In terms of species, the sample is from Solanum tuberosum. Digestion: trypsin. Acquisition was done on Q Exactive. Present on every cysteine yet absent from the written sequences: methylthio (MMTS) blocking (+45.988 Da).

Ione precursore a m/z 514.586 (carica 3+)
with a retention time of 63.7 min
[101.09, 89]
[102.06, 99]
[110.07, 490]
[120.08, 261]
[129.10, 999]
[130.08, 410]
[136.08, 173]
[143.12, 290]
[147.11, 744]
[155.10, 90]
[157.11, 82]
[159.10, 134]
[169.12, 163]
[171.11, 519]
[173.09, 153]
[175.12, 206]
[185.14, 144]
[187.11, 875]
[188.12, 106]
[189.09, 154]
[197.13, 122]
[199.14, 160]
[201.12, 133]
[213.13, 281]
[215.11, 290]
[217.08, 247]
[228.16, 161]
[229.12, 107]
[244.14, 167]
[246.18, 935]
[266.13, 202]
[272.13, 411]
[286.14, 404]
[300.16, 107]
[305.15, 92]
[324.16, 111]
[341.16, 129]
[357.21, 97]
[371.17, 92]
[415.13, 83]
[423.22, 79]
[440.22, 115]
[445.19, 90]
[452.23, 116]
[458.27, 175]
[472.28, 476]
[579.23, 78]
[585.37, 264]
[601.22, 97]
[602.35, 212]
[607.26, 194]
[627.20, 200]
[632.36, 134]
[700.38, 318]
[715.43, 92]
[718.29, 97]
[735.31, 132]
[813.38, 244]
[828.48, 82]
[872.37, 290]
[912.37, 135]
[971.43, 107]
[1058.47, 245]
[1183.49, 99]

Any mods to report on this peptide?
No modification to report.

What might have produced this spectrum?
LGDVVSVHQCPDVK [0.99]

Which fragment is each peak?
{"y1": 147.11, "y2": 246.18, "y4": 458.27, "y5": 607.26, "y6": 735.31, "y7": 872.37, "y9": 1058.47, "b2": 171.11, "b3": 286.14, "y1-H2O": 129.10, "y1-NH3": 130.08, "y6-NH3": 718.29, "a2": 143.12, "int GDV": 272.13, "int SVH": 324.16, "int SVHQ": 452.23, "imm. H": 110.07}

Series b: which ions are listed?
b2 and b3.

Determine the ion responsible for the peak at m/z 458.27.
At m/z 458.27: y4, corresponding to the last 4 residues (PDVK), charge 1+.

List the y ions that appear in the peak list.
y1, y2, y4, y5, y6, y7 and y9.

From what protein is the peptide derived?
Uncharacterized protein (KY290_019908, A0ABQ7VID1), residues 102 to 115 (other genes whose proteins hold it: 6).